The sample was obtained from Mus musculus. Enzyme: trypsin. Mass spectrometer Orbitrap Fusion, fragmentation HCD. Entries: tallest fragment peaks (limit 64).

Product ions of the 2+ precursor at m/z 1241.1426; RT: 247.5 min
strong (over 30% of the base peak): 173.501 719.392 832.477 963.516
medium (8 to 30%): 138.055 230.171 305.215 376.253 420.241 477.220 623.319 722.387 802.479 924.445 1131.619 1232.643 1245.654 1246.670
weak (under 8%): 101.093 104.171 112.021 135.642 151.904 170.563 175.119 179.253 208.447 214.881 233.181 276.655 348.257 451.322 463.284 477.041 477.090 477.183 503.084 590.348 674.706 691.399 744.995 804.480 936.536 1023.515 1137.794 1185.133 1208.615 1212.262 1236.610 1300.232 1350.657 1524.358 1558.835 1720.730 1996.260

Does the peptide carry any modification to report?
Yes, report a TMTpro tag on the N-terminus and carbamidomethylation on C3.

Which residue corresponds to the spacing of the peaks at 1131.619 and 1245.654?
gap=114.035; residue=asparagine (N); residue mass=114.043

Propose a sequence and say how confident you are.
- (tmtpro)-ASC(cam)VSDVNVNPTMVISNTLR	confident, 99%

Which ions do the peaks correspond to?
b6: 924.445
y10: 1131.619
b1: 376.253
b4: 722.387
b3: 623.319
precursor-NH3 2+: 1232.643
cleaved tag: 305.215
y11: 1245.654
y7: 802.479
y1: 175.119
b2: 463.284
b7: 1023.515
b10: 1350.657
a1: 348.257
b9: 1236.610

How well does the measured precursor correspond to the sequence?
The theoretical value, m/z 1241.1417, yields a relative error of +0.8 ppm.